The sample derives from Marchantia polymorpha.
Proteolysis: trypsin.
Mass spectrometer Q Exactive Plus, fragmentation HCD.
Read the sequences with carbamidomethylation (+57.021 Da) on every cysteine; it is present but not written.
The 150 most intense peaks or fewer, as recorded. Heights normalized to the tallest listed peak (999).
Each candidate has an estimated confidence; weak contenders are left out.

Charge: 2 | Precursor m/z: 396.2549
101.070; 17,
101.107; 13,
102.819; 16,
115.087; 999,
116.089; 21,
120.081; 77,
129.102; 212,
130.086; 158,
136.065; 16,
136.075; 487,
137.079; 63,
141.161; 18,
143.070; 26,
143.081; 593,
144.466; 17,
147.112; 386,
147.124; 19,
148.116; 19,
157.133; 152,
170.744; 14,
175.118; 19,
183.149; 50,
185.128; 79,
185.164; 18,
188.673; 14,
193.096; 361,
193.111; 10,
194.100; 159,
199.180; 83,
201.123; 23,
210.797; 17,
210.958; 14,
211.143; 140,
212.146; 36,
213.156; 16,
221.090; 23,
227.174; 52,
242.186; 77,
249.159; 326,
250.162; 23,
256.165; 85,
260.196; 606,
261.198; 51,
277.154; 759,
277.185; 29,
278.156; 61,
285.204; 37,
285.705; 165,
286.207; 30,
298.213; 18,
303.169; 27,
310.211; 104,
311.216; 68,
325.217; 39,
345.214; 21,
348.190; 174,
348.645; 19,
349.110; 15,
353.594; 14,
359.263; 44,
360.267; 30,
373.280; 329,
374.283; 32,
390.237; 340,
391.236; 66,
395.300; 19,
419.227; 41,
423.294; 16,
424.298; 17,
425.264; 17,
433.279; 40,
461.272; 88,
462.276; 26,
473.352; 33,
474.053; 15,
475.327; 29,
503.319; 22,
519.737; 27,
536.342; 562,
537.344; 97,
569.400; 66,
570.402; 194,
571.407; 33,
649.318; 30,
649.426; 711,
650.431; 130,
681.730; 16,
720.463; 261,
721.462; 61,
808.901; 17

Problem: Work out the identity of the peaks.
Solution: 115.087 is a2 | 277.154 is int. LY | 649.426 is y5 | 260.196 is y2 | 143.081 is b2 | 536.342 is y4 | 136.075 is imm Y | 147.112 is y1 | 390.237 is int. LYI | 373.280 is y3 | 249.159 is int. LY-CO | 720.463 is y6 | 129.102 is y1-H2O | 348.190 is int. ALY | 130.086 is y1-NH3 | 157.133 is int. AL-CO | 650.431 is y5 13C | 537.344 is y4 13C | 461.272 is int. ALYI | 256.165 is b3 | 199.180 is int. II-CO | 185.128 is int. AL | 242.186 is y2-H2O | 391.236 is int. LYI 13C | 137.079 is imm Y 13C | 721.462 is y6 13C | 278.156 is int. LY 13C | 227.174 is int. II | 261.198 is y2 13C | 419.227 is b4 | 325.217 is y5++ | 374.283 is y3 13C | 462.276 is int. ALYI 13C | 250.162 is int. LY-CO 13C | 503.319 is int. LYII | 116.089 is a2 13C | 148.116 is y1 13C | 101.107 is imm K

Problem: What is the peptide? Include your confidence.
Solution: AALYIIK
Confidence: 99%

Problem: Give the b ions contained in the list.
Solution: b2, b3 and b4.

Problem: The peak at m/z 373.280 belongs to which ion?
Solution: You are looking at y3 at m/z 373.280, which corresponds to the last 3 residues (IIK), charge 1+.

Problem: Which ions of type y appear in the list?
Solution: y1, y2, y3, y4, y5 and y6.

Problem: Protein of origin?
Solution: Cysteine synthase 1 (AXG93_531s1150, A0A176VQG0), residues 145 to 151 (not unique: other genes encoding it, 3).